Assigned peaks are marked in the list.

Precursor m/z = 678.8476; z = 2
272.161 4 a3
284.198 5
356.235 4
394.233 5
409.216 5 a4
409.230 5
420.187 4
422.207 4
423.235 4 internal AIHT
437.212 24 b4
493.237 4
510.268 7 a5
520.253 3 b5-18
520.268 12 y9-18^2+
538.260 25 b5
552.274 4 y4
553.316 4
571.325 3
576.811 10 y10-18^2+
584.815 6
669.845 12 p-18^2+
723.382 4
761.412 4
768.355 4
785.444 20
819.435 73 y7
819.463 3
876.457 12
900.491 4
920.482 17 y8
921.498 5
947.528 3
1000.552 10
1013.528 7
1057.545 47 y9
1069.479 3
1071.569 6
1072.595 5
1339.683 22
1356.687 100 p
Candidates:
1. DAIHTPGIYVDR	90%
PTMs: none; Elemental formula: C60H93N17O19; Matched intensity: 69%; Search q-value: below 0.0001; Protein's organism: Caulobacter vibrioides; Residues whose order the peaks leave open: D1-I3, P6-I8, Y9-R12

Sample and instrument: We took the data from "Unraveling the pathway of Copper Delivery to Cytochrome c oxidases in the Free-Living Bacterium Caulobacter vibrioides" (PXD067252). The sample was obtained from Caulobacter vibrioides NA1000. Washed cell pellets lysed by pressure disruption with 0.01% SDS; FASP with DTT/iodoacetamide and overnight trypsin digestion; nanoElute C18 25 cm nano-LC coupled to timsTOF Pro, DDA-PASEF, Mascot search. Recorded for this sample: strain: NA1000; material: whole cells. Digestion enzyme: trypsin. For these measurements the instrument was timsTOF Pro.